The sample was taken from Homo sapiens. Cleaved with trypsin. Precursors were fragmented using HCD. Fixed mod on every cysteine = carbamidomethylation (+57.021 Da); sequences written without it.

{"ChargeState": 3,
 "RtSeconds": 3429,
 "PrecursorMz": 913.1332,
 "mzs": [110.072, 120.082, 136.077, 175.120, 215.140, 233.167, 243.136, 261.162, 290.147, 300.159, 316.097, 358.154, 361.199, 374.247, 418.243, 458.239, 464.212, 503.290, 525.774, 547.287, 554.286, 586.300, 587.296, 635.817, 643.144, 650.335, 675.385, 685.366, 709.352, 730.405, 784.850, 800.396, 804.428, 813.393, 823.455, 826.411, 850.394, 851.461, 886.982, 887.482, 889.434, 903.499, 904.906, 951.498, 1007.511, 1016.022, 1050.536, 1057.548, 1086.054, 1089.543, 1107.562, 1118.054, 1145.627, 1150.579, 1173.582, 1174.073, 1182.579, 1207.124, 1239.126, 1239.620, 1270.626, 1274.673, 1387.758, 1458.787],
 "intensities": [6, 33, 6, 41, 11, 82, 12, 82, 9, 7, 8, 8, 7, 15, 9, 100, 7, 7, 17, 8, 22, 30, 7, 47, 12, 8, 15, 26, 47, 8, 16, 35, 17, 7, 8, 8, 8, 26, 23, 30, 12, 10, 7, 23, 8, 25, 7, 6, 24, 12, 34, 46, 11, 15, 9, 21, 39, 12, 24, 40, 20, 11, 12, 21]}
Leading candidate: FIIEGM(ox)EEAGSVALEELVEKEKDR
Match probability: 0.99
Calculated monoisotopic mass: 2736.3528 Da
Explained intensity: 60%
Bond coverage: 19 of 23
Observed mass: 2736.378 Da
Fragment assignments: 120.082 imm(F) | 175.120 y1 | 215.140 internal IE-CO | 233.167 a2 | 243.136 internal IE | 261.162 b2 | 290.147 y2 | 300.159 internal IEG | 374.247 b3 | 418.243 y3 | 503.290 b4 | 547.287 y4 | 675.385 y5 | 804.428 y6 | 826.411 y22 3+ | 851.461 y15 2+ | 886.982 y16 2+ | 887.482 y16 2+ 13C | 903.499 y7 | 951.498 y17 2+ | 1007.511 y18-NH3 2+ | 1016.022 y18 2+ | 1057.548 y19-CH4SO 2+ | 1086.054 y20-CH4SO 2+ | 1089.543 y19 2+ | 1118.054 y20 2+ | 1145.627 y9 | 1150.579 y21-CH4SO 2+ | 1173.582 y21-H2O 2+ | 1174.073 y21-NH3 2+ | 1182.579 y21 2+ | 1207.124 y22-CH4SO 2+ | 1239.126 y22 2+ | 1239.620 y22 2+ 13C | 1274.673 y10 | 1387.758 y11 | 1458.787 y12